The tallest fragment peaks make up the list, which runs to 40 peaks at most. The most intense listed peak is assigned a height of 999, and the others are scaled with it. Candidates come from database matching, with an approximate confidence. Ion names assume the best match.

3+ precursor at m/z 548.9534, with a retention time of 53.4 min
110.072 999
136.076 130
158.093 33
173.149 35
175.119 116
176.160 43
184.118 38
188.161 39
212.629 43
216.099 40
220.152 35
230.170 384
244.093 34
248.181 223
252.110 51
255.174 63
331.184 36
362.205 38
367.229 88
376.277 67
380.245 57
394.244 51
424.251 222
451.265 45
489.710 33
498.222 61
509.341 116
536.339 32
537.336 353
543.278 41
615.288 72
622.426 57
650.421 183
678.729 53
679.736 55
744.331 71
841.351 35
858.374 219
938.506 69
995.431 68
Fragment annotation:
y1 +R: 175.119
y4 +YNY: 615.288
y5 +E: 744.331
y6 +N: 858.374
y7 +H: 995.431
y7++: 498.222
b1 +(+229.16)-H: 367.229
b1++: 184.118
b2 +G: 424.251
b2++: 212.629
b3 +L: 537.336
b4 +L: 650.421
b5++ +H: 394.244
b6++ +N: 451.265
y1-NH3: 158.093
y6-NH3: 841.351
y7-NH3++: 489.710
a3: 509.341
a4: 622.426
precursor-NH3+++: 543.278
internal NE-CO: 216.099
internal NE: 244.093
internal HN: 252.110
H immonium: 110.072
Y immonium: 136.076
intact tag: 230.170
Ranking:
1. (+229.16)-HGLLHNEYNYR - very strong
Formula: C71[13C]4H110N21[15N]O20; Calculated mass: 1643.8371 Da; Source protein: Sushi domain-containing protein (A0ABI7ZLC8); Residues: 22-32; Taxon: Felis catus

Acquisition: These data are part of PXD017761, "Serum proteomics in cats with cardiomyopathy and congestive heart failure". The sample originates from Felis catus. Sample details: material: serum. The digest was prepared with trypsin. Measurements were performed with Q Exactive as the instrument.